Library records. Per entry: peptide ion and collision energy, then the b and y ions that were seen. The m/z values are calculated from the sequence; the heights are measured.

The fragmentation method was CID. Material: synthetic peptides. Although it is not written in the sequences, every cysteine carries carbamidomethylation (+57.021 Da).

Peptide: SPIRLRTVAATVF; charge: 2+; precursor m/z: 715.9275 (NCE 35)
265.155	43 [y2]
298.176	17 [b3]
362.235	41 [b6 2+]
366.202	11 [y3]
412.759	29 [b7 2+]
437.239	49 [y4]
454.277	146 [b4]
462.293	37 [b8 2+]
489.293	127 [y9 2+]
497.811	91 [b9 2+]
508.277	20 [y5]
533.330	161 [b10 2+]
567.343	110 [y10 2+]
567.361	110 [b5]
583.854	405 [b11 2+]
607.345	38 [y6]
623.885	67 [y11 2+]
633.388	999 [b12 2+]
672.411	121 [y12 2+]
708.393	23 [y7]
723.462	32 [b6]
824.510	7 [b7]
864.494	88 [y8]
923.578	21 [b8]
977.578	331 [y9]
994.616	11 [b9]
1065.653	24 [b10]
1133.679	20 [y10]
1166.700	12 [b11]
1246.763	4 [y11]
1265.769	6 [b12]

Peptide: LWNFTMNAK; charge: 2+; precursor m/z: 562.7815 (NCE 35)
218.150	10 [y2]
232.120	1 [y4 2+]
300.171	325 [b2]
332.193	42 [y3]
356.178	2 [y6 2+]
413.200	8 [y7 2+]
414.214	93 [b3]
463.233	64 [y4]
506.239	72 [y8 2+]
662.330	27 [b5]
711.349	202 [y6]
793.370	20 [b6]
825.392	999 [y7]
907.413	13 [b7]
978.450	14 [b8]
1011.472	33 [y8]

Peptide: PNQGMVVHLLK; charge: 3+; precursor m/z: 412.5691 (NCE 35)
147.113	191 [y1]
187.144	47 [y3 2+]
212.103	278 [b2]
255.674	408 [y4 2+]
260.197	156 [y2]
305.208	531 [y5 2+]
340.162	205 [b3]
354.742	354 [y6 2+]
373.281	333 [y3]
397.183	393 [b4]
420.262	36 [y7 2+]
432.213	563 [b8 2+]
448.773	562 [y8 2+]
488.755	902 [b9 2+]
510.340	958 [y4]
512.802	354 [y9 2+]
528.224	606 [b5]
545.297	381 [b10 2+]
569.824	629 [y10 2+]
609.408	999 [y5]
627.292	464 [b6]
708.477	329 [y6]
726.360	197 [b7]
839.517	24 [y7]
863.419	37 [b8]
896.539	138 [y8]
976.503	15 [b9]

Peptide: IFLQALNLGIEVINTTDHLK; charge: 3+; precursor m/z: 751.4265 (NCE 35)
260.197	19 [y2]
261.160	88 [b2]
357.693	7 [y6 2+]
374.244	69 [b3]
397.256	22 [y3]
414.714	4 [y7 2+]
471.256	3 [y8 2+]
502.302	51 [b4]
512.283	35 [y4]
520.790	2 [y9 2+]
573.340	57 [b5]
585.312	30 [y10 2+]
613.330	32 [y5]
670.364	43 [y12 2+]
686.424	65 [b6]
714.378	65 [y6]
726.906	54 [y13 2+]
783.928	111 [y14 2+]
800.466	8 [b7]
828.421	94 [y7]
840.470	310 [y15 2+]
875.989	508 [y16 2+]
913.551	21 [b8]
940.018	463 [y17 2+]
941.505	147 [y8]
970.572	27 [b9]
996.560	999 [y18 2+]
997.041	999 [b18 2+]
1040.573	18 [y9]
1070.094	102 [y19 2+]
1083.656	8 [b10]
1169.616	30 [y10]
1212.699	28 [b11]
1311.767	19 [b12]
1339.722	3 [y12]

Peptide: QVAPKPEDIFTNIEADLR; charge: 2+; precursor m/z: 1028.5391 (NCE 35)
288.203	104 [y2]
299.171	6 [b3]
396.224	6 [b4]
403.230	23 [y3]
474.267	87 [y4]
524.319	13 [b5]
539.780	1 [y9 2+]
563.301	5 [b10 2+]
596.322	4 [y10 2+]
603.310	93 [y5]
613.824	6 [b11 2+]
621.372	8 [b6]
653.836	5 [y11 2+]
670.846	6 [b12 2+]
716.394	57 [y6]
718.357	5 [y12 2+]
727.388	7 [b13 2+]
750.414	18 [b7]
766.883	127 [y13 2+]
827.428	62 [b15 2+]
830.437	108 [y7]
865.441	75 [b8]
879.457	999 [y15 2+]
884.941	14 [b16 2+]
914.976	341 [y16 2+]
931.484	125 [y8]
941.483	8 [b17 2+]
964.510	71 [y17 2+]
978.525	28 [b9]
1078.553	232 [y9]
1125.594	10 [b10]
1191.637	601 [y10]
1226.642	18 [b11]
1306.664	195 [y11]
1340.684	10 [b12]
1435.706	27 [y12]
1453.769	23 [b13]
1532.759	994 [y13]
1582.811	19 [b14]
1653.848	14 [b15]
1660.854	23 [y14]
1757.907	117 [y15]
1768.875	100 [b16]
1828.944	15 [y16]
1881.959	12 [b17]
1928.012	1 [y17]

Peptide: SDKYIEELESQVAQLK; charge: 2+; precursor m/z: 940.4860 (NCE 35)
331.161	89 [b3]
388.255	138 [y3]
459.293	270 [y4]
494.225	270 [b4]
508.293	7 [y9 2+]
554.264	36 [b9 2+]
558.361	146 [y5]
597.780	7 [b10 2+]
607.309	260 [b5]
661.809	62 [b11 2+]
686.420	157 [y6]
711.343	157 [b12 2+]
736.351	238 [b6]
746.862	54 [b13 2+]
773.452	642 [y7]
775.409	87 [y13 2+]
810.891	90 [b14 2+]
839.457	394 [y14 2+]
865.394	296 [b7]
867.433	223 [b15 2+]
902.494	725 [y8]
978.478	299 [b8]
1015.578	450 [y9]
1107.520	378 [b9]
1144.621	596 [y10]
1194.552	123 [b10]
1273.663	999 [y11]
1322.611	142 [b11]
1386.747	583 [y12]
1421.679	205 [b12]
1492.717	234 [b13]
1549.811	259 [y13]
1620.775	145 [b14]
1677.906	4 [y14]
1733.859	92 [b15]

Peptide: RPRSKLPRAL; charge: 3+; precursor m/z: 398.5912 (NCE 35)
132.102	25 [y1]
180.124	1 [y3 2+]
203.139	16 [y2]
205.635	83 [b3 2+]
228.650	21 [y4 2+]
249.151	23 [b4 2+]
254.161	48 [b2]
285.192	10 [y5 2+]
313.198	46 [b5 2+]
349.240	100 [y6 2+]
359.240	30 [y3]
392.756	999 [y7 2+]
410.262	14 [b3]
418.267	10 [b7 2+]
456.293	224 [y4]
470.806	41 [y8 2+]
519.333	290 [y9 2+]
531.836	134 [b9 2+]
569.377	139 [y5]
697.472	46 [y6]
784.504	30 [y7]
1037.658	2 [y9]

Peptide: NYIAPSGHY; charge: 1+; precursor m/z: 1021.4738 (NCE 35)
319.140	51 [y2]
376.162	42 [y3]
391.198	29 [b3]
462.235	17 [b4]
463.194	27 [y4]
559.287	14 [b5]
560.246	999 [y5]
631.283	526 [y6]
646.320	2 [b6]
703.341	19 [b7]
744.367	203 [y7]
840.400	423 [b8]
907.431	74 [y8]

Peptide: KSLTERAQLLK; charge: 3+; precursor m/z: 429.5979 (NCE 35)
147.113	28 [y1]
165.113	1 [b3 2+]
187.144	1 [y3 2+]
216.134	2 [b2]
251.173	1 [y4 2+]
260.197	13 [y2]
280.158	1 [b5 2+]
286.692	1 [y5 2+]
329.218	1 [b3]
358.208	5 [b6 2+]
364.742	27 [y6 2+]
373.281	7 [y3]
393.727	4 [b7 2+]
457.756	9 [b8 2+]
479.788	50 [y8 2+]
501.340	3 [y4]
514.298	54 [b9 2+]
536.330	206 [y9 2+]
559.309	3 [b5]
579.846	999 [y10 2+]
715.410	1 [b6]
728.478	3 [y6]
786.447	6 [b7]
857.520	1 [y7]
914.505	1 [b8]
958.568	2 [y8]
1027.589	1 [b9]

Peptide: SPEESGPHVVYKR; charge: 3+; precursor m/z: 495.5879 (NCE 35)
152.111	2 [y2 2+]
175.119	51 [y1]
185.092	105 [b2]
233.642	3 [y3 2+]
283.176	6 [y4 2+]
303.214	14 [y2]
314.135	57 [b3]
332.711	31 [y5 2+]
401.240	22 [y6 2+]
411.175	147 [b8 2+]
443.177	74 [b4]
449.767	60 [y7 2+]
460.709	154 [b9 2+]
478.277	236 [y8 2+]
510.243	14 [b10 2+]
521.793	425 [y9 2+]
530.209	24 [b5]
565.346	148 [y4]
586.315	270 [y10 2+]
587.231	271 [b6]
591.775	12 [b11 2+]
650.836	999 [y11 2+]
655.822	45 [b12 2+]
664.414	86 [y5]
684.284	10 [b7]
699.362	103 [y12 2+]
801.473	11 [y6]
821.342	31 [b8]
898.526	2 [y7]
920.411	4 [b9]
955.547	4 [y8]
1019.479	9 [b10]
1042.579	1 [y9]
1182.543	8 [b11]

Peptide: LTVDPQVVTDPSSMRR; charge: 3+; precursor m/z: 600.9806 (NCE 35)
175.119	6 [y1]
215.139	79 [b2]
275.150	5 [y4 2+]
314.207	14 [b3]
331.220	7 [y2]
367.192	107 [y6 2+]
429.234	74 [b4]
462.261	17 [y3]
475.230	10 [y8 2+]
526.287	31 [b5]
638.327	17 [y11 2+]
654.346	4 [b6]
686.854	399 [y12 2+]
733.377	56 [y6]
744.367	299 [y13 2+]
753.414	9 [b7]
793.901	999 [y14 2+]
844.425	141 [y15 2+]
848.404	9 [y7]
953.530	12 [b9]
1048.520	3 [y9]
1068.557	12 [b10]
1487.727	1 [y13]